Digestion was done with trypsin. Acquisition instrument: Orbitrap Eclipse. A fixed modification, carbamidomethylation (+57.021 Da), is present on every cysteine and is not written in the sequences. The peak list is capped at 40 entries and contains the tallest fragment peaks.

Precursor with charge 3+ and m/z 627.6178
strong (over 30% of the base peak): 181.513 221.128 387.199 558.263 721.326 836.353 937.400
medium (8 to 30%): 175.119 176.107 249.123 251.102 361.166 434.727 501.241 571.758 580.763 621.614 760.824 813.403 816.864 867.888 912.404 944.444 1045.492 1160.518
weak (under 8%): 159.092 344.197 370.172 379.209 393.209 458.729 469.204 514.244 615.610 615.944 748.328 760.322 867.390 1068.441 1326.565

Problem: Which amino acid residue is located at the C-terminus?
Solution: The residue is arginine (R).

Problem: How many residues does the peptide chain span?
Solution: 16 residues long.

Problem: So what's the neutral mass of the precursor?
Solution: Computed: 1879.832 Da. Method: (m/z − 1.00728) × 3.

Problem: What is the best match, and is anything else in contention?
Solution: FTIGHAWMTDYGNPDR
Assignment confidence: 99%

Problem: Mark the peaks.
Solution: 159.092 imm(W); 175.119 y1; 221.128 a2; 249.123 b2; 344.197 b3-H2O; 361.166 y6^2; 370.172 y3-NH3; 379.209 internal IGHA; 387.199 y3; 469.204 y8^2; 501.241 y4; 514.244 b9-H2O^2; 558.263 y5; 571.758 b10-H2O^2; 580.763 b10^2; 621.614 prec-H2O^3; 721.326 y6; 760.322 y13^2; 760.824 y13^2+i; 813.403 b7; 816.864 y14^2; 836.353 y7; 867.390 y15^2; 867.888 y15^2+i; 937.400 y8; 944.444 b8; 1045.492 b9; 1068.441 y9; 1160.518 b10